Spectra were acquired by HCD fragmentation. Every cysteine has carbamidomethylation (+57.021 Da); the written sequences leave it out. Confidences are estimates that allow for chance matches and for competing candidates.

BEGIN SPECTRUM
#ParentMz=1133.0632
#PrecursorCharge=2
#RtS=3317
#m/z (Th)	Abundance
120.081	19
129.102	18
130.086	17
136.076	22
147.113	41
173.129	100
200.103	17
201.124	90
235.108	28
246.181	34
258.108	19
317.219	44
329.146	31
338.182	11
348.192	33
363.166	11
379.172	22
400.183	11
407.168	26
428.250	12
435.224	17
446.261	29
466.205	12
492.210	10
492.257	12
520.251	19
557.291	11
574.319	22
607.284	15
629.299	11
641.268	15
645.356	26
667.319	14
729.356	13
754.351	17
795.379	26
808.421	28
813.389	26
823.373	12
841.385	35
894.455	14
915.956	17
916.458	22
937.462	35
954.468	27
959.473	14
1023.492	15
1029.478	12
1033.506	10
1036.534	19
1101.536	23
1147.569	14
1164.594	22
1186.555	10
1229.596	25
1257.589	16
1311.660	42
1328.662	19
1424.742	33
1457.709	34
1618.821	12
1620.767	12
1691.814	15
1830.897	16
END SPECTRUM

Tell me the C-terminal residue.
Lysine, written K.

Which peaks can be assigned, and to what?
y1 +K	147.113
y2 +V	246.181
y3 +A	317.219
y4 +E	446.261
y5 +Q	574.319
y6 +A	645.356
y7 +Y	808.421
y8 +E	937.462
y9 +V	1036.534
y10 +Q	1164.594
y11 +F	1311.660
y12 +L	1424.742
y14 +GH	1618.821
y16 +PD	1830.897
y16^2	915.956
y17^2 +S	959.473
b2 +TV	201.124
b3 +F	348.192
b4 +S	435.224
b8	841.385
b9 +L	954.468
b10 +F	1101.536
b11 +Q	1229.596
b12 +V	1328.662
b13 +E	1457.709
b13^2	729.356
b14 +Y	1620.767
b15 +A	1691.814
y1-H2O	129.102
y1-NH3	130.086
y4-H2O	428.250
y5-NH3	557.291
y10-NH3	1147.569
b6-H2O	629.299
b8-H2O	823.373
a2	173.129
a8	813.389
internal-AQ	200.103
internal-FS	235.108
internal-QE	258.108
internal-AQE	329.146
internal-YAQ	363.166
internal-AQEA	400.183
internal-PDGH	407.168
internal-EYAQ	492.210
internal-PDGHL	520.251
internal-PDGHLF	667.319
imm F	120.081
imm Y	136.076
y16^2 13C	916.458

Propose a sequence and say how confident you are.
* TVFSPDGHLFQVEYAQEAVK (confidence 99%)

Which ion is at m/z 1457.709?
m/z: 1457.709 | Ion: b13 | Description: the first 13 residues (TVFSPDGHLFQVE), charge 1+

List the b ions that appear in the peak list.
b2, b3, b4, b8, b9, b10, b11, b12, b13, b14 and b15.

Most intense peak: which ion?
Ion: a2. m/z: 173.129. Corresponds to the first 2 residues (TV), charge 1+, minus CO.